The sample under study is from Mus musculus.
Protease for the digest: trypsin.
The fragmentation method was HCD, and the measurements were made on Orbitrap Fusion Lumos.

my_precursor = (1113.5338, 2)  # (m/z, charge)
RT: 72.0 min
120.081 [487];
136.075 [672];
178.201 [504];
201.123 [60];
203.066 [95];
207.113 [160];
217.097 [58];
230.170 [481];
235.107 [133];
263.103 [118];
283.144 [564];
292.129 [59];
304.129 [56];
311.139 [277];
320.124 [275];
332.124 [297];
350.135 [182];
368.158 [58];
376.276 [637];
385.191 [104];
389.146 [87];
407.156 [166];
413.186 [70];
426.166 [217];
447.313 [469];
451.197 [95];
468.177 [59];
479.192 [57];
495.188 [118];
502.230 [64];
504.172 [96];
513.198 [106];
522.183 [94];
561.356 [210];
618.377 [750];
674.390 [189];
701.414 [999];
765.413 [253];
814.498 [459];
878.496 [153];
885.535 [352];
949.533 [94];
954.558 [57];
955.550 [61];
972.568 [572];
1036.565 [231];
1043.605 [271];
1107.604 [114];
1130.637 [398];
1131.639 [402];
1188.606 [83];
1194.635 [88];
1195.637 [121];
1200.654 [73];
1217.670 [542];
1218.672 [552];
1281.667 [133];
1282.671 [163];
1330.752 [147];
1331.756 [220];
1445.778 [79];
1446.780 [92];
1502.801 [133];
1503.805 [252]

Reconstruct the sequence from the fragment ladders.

Precursor m/z 1113.5338, charge 2+, neutral mass 2225.053 Da.

y ladder, starting at 19.018 for water plus a proton, read from the C-terminus:
y1 376.276: +357.258 = K(+229.16)
y2 447.313: +71.037 = A
y3 561.356: +114.043 = N
y4 618.377: +57.021 = G
y5 765.413: +147.036 = M(+15.99)
y6 878.496: +113.083 = L/I
y7 949.533: +71.037 = A
y8 1036.565: +87.032 = S
y9 1107.604: +71.039 = A
y10 1194.635: +87.031 = S
y11 1281.667: +87.032 = S
What is left from the last y ion to MH+: 944.39 = unidentified residues

b ladder from the N-terminus, baseline proton = 1.007:
b2 311.139: +310.132 = possibly F + Y (order not shown)
b3 426.166: +115.027 = D
b4 513.198: +87.032 = S

Across the two ladders, b 513.198 to the complement of y 1281.667: 432.20 = unidentified residues

These singly charged ions give only part of the sequence: [310.132 Da]DS[432.20 Da]SSASALM(ox)GNAK(tmt). Any L could be I.

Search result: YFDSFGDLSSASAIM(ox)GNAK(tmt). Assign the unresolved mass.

YF weighs 310.132, for the gap of 310.132.
FGDL weighs 432.201, for the gap of 432.20.
The peptide's calculated mass is 2225.051 Da.

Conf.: almost certain
Peaks accounted for: imm(F) (120.08) | imm(Y) (136.08) | intact tag (230.17) | a2 (283.14) | internal SFG (292.13) | b2 (311.14) | internal FGD (320.12) | internal FDS-H2O (332.12) | internal FDS (350.14) | y1 (376.28) | internal DSFG (407.16) | b3 (426.17) | y2 (447.31) | b4-H2O (495.19) | b4 (513.20) | y3 (561.36) | y4 (618.38) | y5-CH4SO (701.41) | y5 (765.41) | y6-CH4SO (814.50) | y6 (878.50) | y7-CH4SO (885.54) | y7 (949.53) | y8-CH4SO (972.57) | y8 (1036.57) | y9-CH4SO (1043.61) | y9 (1107.60) | y10-CH4SO (1130.64) | y10-CH4SO isotope (1131.64) | y10 (1194.64) | y10 isotope (1195.64) | y11-CH4SO (1217.67) | y11-CH4SO isotope (1218.67) | y11 (1281.67) | y11 isotope (1282.67) | y12-CH4SO (1330.75) | y12-CH4SO isotope (1331.76) | y13-CH4SO (1445.78) | y13-CH4SO isotope (1446.78) | y14-CH4SO (1502.80)